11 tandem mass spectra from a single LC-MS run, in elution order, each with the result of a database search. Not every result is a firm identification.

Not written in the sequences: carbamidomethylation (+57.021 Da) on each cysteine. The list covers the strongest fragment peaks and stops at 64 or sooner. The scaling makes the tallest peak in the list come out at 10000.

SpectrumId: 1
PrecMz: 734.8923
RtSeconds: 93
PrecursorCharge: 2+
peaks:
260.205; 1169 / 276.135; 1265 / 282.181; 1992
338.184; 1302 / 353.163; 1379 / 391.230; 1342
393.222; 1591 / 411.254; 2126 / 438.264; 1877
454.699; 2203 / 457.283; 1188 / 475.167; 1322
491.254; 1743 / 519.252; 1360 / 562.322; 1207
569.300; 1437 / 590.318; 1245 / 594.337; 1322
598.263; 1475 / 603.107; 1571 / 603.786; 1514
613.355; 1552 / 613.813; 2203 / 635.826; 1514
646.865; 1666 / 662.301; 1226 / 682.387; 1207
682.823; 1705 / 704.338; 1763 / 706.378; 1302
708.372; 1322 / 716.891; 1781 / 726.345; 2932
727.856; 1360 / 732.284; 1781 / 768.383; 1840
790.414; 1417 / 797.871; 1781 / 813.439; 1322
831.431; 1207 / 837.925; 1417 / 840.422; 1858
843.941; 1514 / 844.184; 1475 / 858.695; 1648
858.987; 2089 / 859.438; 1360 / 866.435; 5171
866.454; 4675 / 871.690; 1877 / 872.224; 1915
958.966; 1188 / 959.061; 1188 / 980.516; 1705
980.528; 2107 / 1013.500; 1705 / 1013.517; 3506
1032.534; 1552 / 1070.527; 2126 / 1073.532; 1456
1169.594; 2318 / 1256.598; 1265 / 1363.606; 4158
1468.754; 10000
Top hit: VSLVGFGTFSVAER, 0.90
Mods: none
Monoisotopic mass: 1467.7722 Da
Intensity explained: 12%
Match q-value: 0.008
Ion assignments: 866.44: y8; 1169.59: y11; 1070.53: y10; 282.18: b3-H2O; 1013.50: y9; 708.37: y6

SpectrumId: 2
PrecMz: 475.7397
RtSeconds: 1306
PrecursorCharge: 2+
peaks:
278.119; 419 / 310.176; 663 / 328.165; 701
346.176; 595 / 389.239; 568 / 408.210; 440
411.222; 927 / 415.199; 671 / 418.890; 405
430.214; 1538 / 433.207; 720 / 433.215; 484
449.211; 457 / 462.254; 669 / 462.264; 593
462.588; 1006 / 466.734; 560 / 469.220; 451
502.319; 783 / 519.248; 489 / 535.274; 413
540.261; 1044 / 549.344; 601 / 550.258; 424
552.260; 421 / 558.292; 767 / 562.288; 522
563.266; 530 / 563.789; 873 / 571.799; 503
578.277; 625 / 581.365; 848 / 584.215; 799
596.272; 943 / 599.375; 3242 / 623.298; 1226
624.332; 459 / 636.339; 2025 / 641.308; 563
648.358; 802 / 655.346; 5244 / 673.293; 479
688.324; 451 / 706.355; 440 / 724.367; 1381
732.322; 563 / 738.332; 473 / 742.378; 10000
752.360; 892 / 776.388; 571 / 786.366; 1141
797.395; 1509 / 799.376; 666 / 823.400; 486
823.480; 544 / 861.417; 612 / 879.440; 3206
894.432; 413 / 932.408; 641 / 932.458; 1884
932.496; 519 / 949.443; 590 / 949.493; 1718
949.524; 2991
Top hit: AHSPFTYK, 0.99
Mods: none
Monoisotopic mass: 949.4658 Da
Intensity explained: 44%
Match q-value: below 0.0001
Ion assignments: 742.38: y6; 655.35: y5; 879.44: y7; 724.37: y6-H2O; 623.30: b6-H2O; 786.37: b7-H2O; 540.26: b5; 411.22: y3; 558.29: y4; 433.21: internal SPFT; 328.17: internal PFT-H2O; 310.18: y2; 861.42: y7-H2O; 346.18: internal PFT; 641.31: b6; 466.73: p-H2O^2; 469.22: internal HSPF

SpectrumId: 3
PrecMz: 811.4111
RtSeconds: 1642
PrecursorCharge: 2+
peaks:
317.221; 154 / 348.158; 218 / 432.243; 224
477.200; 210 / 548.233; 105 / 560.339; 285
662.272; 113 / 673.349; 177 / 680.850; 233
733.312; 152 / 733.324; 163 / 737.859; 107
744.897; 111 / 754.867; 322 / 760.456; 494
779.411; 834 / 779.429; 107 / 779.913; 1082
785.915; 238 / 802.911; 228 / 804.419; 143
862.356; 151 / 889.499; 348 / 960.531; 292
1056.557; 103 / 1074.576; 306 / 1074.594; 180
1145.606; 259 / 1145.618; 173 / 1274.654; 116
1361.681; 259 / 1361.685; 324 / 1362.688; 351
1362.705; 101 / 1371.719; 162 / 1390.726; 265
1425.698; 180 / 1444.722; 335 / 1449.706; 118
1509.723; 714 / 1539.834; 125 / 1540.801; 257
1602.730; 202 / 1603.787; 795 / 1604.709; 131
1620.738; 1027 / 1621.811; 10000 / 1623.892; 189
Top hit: IM[+15.9949]SEANAESIKDLGK, 0.99
Mods: oxidation on M2
Monoisotopic mass: 1620.8029 Da
Intensity explained: 72%
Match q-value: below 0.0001
Ion assignments: 1621.81: p; 779.91: p-CH4SO^2 iso1; 779.41: p-CH4SO^2; 760.46: y7; 1362.69: y13 iso1; 889.50: y8; 1444.72: y14-CH4SO; 1361.69: y13; 754.87: y14^2; 1074.58: y10; 960.53: y9; 560.34: y5; 432.24: y4; 348.16: b3; 477.20: b4; 1145.62: y11; 733.32: b7; 317.22: y3; 862.36: b8; 1274.65: y12; 662.27: b6; 548.23: b5; 1056.56: y10-H2O

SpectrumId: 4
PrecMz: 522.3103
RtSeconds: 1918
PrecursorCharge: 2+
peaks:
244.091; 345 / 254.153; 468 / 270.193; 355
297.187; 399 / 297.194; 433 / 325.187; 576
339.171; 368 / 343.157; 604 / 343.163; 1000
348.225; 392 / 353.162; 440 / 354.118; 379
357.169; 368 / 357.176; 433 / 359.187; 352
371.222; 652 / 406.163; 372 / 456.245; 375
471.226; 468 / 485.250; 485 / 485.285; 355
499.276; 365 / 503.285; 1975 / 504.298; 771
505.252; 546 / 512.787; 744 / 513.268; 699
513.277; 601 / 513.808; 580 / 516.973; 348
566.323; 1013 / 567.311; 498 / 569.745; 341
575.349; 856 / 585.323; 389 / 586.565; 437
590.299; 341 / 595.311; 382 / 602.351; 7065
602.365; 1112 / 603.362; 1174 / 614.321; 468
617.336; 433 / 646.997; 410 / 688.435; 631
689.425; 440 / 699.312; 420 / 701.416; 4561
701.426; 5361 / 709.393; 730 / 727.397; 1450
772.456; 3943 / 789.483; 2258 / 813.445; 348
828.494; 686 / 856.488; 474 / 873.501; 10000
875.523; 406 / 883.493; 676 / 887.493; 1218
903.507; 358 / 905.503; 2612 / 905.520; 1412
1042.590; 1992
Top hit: AVTAVVENLK, 0.99
Mods: none
Monoisotopic mass: 1042.6023 Da
Intensity explained: 44%
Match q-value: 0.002
Ion assignments: 873.50: y8; 602.35: y5; 701.42: y6; 772.46: y7; 503.29: y4; 343.16: internal VEN; 325.19: b4-H2O; 856.49: y8-NH3; 254.15: b3-H2O; 357.18: internal ENL; 585.32: y5-NH3; 456.25: internal VENL; 244.09: internal EN

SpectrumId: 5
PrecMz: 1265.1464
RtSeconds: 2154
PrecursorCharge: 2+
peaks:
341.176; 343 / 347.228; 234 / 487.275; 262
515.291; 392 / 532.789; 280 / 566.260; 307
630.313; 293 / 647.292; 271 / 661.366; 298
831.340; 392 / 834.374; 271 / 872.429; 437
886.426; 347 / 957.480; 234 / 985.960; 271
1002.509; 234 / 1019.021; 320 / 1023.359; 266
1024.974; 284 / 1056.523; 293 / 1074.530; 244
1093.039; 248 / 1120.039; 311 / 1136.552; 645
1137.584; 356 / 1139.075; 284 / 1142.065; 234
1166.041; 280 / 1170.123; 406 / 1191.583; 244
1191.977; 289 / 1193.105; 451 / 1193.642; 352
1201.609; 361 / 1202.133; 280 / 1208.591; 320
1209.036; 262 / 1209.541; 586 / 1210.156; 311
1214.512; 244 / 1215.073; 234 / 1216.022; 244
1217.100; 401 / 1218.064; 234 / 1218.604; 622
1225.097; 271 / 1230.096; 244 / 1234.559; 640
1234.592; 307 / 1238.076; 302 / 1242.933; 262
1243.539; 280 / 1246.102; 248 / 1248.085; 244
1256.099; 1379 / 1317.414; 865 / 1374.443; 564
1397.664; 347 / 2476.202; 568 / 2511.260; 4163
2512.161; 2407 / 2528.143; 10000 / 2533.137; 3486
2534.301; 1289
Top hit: GSLKEDKNFIFNNYAQQNASLK, 0.90
Mods: none
Monoisotopic mass: 2528.2660 Da
Intensity explained: 7%
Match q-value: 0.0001
Ion assignments: 1136.55: y10; 1193.11: y20^2; 515.29: b5; 886.43: y15^2; 1397.66: y12; 630.31: b6; 1056.52: b18^2; 347.23: y3

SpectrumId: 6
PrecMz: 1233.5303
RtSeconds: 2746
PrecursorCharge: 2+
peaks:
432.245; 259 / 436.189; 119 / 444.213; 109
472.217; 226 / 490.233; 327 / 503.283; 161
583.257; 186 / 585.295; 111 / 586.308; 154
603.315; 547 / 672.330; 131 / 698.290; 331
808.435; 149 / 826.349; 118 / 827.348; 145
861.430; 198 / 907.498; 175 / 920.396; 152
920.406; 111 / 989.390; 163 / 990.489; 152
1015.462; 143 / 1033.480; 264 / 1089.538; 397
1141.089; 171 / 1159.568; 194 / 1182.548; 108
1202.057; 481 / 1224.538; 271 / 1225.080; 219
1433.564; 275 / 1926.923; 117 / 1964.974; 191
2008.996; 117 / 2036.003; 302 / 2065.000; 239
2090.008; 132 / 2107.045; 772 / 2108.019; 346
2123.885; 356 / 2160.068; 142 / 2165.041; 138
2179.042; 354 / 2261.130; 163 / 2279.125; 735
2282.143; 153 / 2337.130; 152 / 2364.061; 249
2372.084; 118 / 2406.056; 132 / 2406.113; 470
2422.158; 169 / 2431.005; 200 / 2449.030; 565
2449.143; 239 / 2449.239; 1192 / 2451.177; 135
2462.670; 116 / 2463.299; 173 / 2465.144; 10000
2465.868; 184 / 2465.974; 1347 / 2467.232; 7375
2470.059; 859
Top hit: EGGVFISDDIGDNSAYQDFCEK, 0.90
Mods: only the fixed ones
Monoisotopic mass: 2465.0329 Da
Intensity explained: 11%
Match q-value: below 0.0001
Ion assignments: 603.32: b6; 2123.89: y18; 698.29: y5; 490.23: b5; 1433.56: y12; 1224.54: p-H2O^2; 1033.48: b10; 472.22: b5-H2O; 583.26: y4; 989.39: y7; 920.40: b9; 1015.46: b10-H2O; 672.33: b7-H2O; 436.19: y3; 826.35: y6; 585.30: b6-H2O

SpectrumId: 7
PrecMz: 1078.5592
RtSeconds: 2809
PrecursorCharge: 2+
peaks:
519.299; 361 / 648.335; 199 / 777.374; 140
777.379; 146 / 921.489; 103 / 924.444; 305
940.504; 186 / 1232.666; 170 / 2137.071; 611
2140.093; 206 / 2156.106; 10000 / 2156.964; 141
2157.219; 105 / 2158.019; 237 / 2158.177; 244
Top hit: NYKIEEFPTLNQFGNTLK, 0.90
Mods: none
Monoisotopic mass: 2155.0950 Da
Intensity explained: 86%
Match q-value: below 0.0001
Ion assignments: 2156.11: p; 519.30: b4; 924.44: b7; 648.34: b5; 1232.67: y11; 777.38: b6; 921.49: y8

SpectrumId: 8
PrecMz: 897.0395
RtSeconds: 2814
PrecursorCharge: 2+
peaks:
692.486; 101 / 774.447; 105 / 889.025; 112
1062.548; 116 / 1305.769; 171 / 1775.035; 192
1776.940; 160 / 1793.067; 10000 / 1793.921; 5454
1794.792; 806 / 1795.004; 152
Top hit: RLPLVLGIGGNNTLEVK, 0.60; or none of these, 0.40
Ion assignments: 1793.07: p; 1305.77: b13; 774.45: b15^2; 692.49: b6

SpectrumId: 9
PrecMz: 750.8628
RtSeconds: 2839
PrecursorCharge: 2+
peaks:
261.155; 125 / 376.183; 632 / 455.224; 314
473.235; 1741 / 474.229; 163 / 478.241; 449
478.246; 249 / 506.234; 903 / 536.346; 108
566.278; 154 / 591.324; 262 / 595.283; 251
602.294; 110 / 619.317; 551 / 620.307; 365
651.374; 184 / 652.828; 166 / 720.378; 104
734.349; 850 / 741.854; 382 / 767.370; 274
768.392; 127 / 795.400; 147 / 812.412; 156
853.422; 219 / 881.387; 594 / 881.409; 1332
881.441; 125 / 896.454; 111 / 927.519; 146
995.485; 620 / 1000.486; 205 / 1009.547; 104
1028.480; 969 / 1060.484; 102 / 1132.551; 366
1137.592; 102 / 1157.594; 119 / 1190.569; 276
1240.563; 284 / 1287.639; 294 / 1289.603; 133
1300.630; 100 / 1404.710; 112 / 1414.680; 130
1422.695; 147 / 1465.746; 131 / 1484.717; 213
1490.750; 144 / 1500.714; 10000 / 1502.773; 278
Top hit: THLGMLNNFPNDK, 0.90
Mods: none
Monoisotopic mass: 1499.7191 Da
Intensity explained: 24%
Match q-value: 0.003
Ion assignments: 473.24: y4; 1028.48: b9; 506.23: b9-NH3^2; 734.35: y6; 376.18: y3; 741.85: p-H2O^2; 620.31: y5; 455.22: y4-H2O; 881.44: b8; 602.29: y5-H2O

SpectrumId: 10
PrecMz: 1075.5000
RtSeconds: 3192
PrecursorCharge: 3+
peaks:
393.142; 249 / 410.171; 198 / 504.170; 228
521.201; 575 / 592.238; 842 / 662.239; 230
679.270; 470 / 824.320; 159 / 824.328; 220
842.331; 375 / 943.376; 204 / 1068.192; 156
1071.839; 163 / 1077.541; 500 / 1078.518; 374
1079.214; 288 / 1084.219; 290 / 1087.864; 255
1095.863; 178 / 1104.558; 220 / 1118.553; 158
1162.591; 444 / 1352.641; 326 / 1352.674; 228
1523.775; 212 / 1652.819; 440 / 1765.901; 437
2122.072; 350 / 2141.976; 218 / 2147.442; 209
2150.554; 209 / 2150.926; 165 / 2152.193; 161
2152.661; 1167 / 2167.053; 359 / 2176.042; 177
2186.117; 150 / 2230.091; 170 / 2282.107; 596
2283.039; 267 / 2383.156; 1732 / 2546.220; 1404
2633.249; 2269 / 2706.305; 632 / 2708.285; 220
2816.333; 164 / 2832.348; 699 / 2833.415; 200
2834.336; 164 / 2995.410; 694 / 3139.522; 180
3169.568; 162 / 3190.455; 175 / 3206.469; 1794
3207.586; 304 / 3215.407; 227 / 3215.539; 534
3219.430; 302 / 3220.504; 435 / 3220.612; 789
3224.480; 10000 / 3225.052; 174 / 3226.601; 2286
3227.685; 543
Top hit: DNYQASYTCDQIIENYKDFPEIVAEAK, 0.90
Mods: only the fixed ones
Monoisotopic mass: 3223.4656 Da
Intensity explained: 58%
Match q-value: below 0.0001
Ion assignments: 3224.48: p; 2633.25: y22; 2383.16: y20; 2546.22: y21; 592.24: b5; 2832.35: y24; 2995.41: y25; 2282.11: y19; 521.20: b4; 679.27: b6; 1652.82: y14; 1765.90: y15; 842.33: b7; 2122.07: y18; 1352.64: y23^2; 393.14: b3; 662.24: b6-NH3; 504.17: b4-NH3; 1523.78: y13; 943.38: b8; 824.32: b7-H2O

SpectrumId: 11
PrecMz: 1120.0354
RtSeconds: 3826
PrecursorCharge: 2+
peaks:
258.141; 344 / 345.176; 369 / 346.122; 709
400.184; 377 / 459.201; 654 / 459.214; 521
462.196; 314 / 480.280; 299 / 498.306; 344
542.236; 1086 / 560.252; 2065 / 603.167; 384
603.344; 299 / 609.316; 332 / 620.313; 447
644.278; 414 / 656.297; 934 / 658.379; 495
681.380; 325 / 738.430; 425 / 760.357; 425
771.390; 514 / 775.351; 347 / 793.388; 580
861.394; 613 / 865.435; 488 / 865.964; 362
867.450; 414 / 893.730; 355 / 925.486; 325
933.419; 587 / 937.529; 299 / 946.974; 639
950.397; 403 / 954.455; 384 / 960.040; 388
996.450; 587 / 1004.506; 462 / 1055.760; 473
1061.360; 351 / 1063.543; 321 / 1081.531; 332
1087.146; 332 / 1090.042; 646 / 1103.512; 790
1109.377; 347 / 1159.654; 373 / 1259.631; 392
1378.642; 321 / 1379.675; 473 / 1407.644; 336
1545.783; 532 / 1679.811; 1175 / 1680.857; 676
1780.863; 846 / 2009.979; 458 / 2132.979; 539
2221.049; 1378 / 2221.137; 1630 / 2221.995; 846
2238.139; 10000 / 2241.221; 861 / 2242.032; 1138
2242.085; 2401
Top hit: CNAITPGFIETEMTAVLDEK, 0.90
Mods: only the fixed ones
Monoisotopic mass: 2238.0548 Da
Intensity explained: 18%
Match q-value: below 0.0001
Ion assignments: 560.25: b5; 1679.81: y15; 542.24: b5-H2O; 1780.86: y16; 1103.51: b10; 346.12: b3; 459.20: b4; 861.39: b8; 258.14: y2-H2O; 603.34: y5

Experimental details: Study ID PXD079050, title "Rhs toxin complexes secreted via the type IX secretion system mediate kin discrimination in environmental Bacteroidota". Sample source (organism): Chryseobacterium nematophagum. The study asks how Rhs toxin complexes (RtnA, RtnB, RtnC) of Chryseobacterium nematophagum are secreted and whether secretion depends on the type IX secretion system. Culture supernatant proteins (secretomes) from wild type and a T9SS mutant were compared by label-free proteomics, three replicates each. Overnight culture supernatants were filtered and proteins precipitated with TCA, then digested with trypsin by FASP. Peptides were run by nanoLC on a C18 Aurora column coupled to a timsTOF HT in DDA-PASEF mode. Conditions of this sample: material: culture supernatant (secreted proteins); time: overnight culture; extract: TCA precipitation. Protein digestion was performed with trypsin. Measured on timsTOF HT.